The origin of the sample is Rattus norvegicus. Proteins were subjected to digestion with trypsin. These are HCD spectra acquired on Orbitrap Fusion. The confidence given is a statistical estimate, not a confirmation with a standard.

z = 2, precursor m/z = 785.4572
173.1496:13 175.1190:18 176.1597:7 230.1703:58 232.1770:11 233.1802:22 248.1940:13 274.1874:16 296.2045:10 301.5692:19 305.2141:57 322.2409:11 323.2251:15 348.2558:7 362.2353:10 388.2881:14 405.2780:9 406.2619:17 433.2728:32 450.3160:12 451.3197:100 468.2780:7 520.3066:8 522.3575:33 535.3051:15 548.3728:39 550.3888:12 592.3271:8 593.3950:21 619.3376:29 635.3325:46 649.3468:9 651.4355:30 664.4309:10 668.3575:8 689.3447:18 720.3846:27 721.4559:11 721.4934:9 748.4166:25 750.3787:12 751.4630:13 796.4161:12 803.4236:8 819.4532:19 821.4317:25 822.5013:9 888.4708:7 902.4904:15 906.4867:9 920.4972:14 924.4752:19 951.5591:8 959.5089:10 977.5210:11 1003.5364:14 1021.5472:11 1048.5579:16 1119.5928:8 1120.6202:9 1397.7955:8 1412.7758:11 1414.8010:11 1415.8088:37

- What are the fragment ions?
  y1 (451.3197) | y2 (522.3575) | y3 (593.3950) | y4 (664.4309) | y5 (751.4630) | y6 (822.5013) | b1 (433.2728) | b2 (520.3066) | b3 (635.3325) | b4 (748.4166) | b5 (819.4532) | b6 (906.4867) | b7 (977.5210) | b8 (1048.5579) | b9 (1119.5928) | y9-NH3 (1120.6202) | b6-H2O (888.4708) | b7-H2O (959.5089) | a1 (405.2780) | intact tag (305.2141)

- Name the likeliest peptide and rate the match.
  (tmtpro)-QSDLASAAAK(tmtpro)
Conf.: 99%